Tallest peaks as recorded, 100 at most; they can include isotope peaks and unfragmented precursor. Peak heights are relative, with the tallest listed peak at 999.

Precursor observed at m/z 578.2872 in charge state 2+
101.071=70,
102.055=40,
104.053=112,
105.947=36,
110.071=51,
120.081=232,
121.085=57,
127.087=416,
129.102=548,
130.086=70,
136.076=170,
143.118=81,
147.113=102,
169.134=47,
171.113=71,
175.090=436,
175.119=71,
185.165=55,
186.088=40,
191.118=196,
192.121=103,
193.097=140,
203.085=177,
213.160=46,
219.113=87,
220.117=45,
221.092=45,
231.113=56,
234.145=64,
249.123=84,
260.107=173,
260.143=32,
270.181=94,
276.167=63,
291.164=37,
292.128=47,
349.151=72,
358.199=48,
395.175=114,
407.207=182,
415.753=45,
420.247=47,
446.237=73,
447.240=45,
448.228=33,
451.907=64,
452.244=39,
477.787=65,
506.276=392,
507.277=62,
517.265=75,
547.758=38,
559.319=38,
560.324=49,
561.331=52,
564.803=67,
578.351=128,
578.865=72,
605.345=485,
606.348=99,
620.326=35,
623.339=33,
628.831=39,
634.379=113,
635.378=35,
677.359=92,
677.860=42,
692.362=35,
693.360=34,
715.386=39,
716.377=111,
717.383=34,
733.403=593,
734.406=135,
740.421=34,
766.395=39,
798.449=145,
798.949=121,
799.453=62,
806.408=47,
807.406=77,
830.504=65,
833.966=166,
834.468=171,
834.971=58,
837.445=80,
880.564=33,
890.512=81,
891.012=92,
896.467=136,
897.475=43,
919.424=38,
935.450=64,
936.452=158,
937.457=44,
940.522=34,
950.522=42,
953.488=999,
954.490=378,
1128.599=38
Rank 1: AMGYQVVMTR
Assignment confidence: near certain
Alternative assignments: none close
Modifications: none
Chemical formula: C49H82N14O14S2
Precursor mass error: +1.9 ppm
Matched intensity: 47%
Cleavages seen: 8 of 9
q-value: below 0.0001
Species: Akkermansia muciniphila
Stretches of unproven order: A1-M2
Peaks accounted for:
175.12: y1 +R
276.17: y2 +T
407.21: y3 +M
506.28: y4 +V
605.35: y5 +V
733.40: y6 +Q
896.47: y7 +Y
953.49: y8 +G
203.09: b2 +AM
260.11: b3 +G
715.39: y6-H2O
716.38: y6-NH3
358.20: y6-H2O 2+
175.09: a2
193.10: internal GY-CO
221.09: internal GY
292.13: internal YQ
349.15: internal GYQ
101.07: imm Q
104.05: imm M
136.08: imm Y
507.28: y4 isotope
606.35: y5 isotope
717.38: y6-NH3 isotope
734.41: y6 isotope
897.48: y7 isotope
954.49: y8 isotope

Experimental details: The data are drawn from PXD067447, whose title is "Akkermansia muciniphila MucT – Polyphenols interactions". Sample: Akkermansia muciniphila ATCC BAA-835. The sample: strain: MucT (ATCC BAA-835); material: cells; medium: basal medium; treatment: vehicle control; time: 21 h. The proteins had been digested by trypsin. How were the spectra acquired? On Orbitrap Exploris 480, using HCD.